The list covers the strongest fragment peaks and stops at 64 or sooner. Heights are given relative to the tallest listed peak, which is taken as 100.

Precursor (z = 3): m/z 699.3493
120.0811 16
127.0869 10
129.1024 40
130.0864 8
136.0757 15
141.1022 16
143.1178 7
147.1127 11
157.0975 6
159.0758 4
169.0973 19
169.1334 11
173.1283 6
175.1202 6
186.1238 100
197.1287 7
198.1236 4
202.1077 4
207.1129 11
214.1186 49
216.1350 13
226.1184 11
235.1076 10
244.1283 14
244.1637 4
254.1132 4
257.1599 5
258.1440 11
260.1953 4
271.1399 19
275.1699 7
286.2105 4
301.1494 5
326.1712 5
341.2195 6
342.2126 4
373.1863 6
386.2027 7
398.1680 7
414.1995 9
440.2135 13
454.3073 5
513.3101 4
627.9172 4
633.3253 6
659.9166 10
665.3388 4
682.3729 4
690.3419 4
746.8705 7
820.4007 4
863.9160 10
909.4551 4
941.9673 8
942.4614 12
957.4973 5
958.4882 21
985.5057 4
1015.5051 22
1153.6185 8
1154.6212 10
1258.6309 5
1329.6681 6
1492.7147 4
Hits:
  NVGVSFYAD(cam)KPEVTQEQK	0.30
  NVGVSFYADKPE(cam)VTQEQK	0.25
  NVGVSFYADKPEVTQE(cam)QK	0.10
  NVGVSFYADK(cam)PEVTQEQK	0.05
Fragment ions (top candidate): 120.0811: imm. F, 129.1024: y1-H2O, 130.0864: y1-NH3, 136.0757: imm. Y, 147.1127: y1, 157.0975: VG internal, 186.1238: a2, 207.1129: SF-CO internal, 214.1186: b2, 226.1184: GVS-H2O internal, 235.1076: SF internal, 244.1283: GVS internal, 254.1132: b3-NH3, 257.1599: y2-H2O, 258.1440: y2-NH3, 271.1399: b3, 275.1699: y2, 301.1494: D(cam)K internal, 326.1712: PEV internal, 386.2027: y3-H2O, 440.2135: b5-NH3, 633.3253: y5, 665.3388: y11(2+), 746.8705: y12(2+), 820.4007: y13(2+), 863.9160: y14(2+), 941.9673: y16(2+), 942.4614: y16(2+) isotope, 958.4882: y8, 1258.6309: y10, 1329.6681: y11, 1492.7147: y12

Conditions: Digestion protease: trypsin. The measurements used Q Exactive HF as the mass spectrometer and HCD for fragmentation.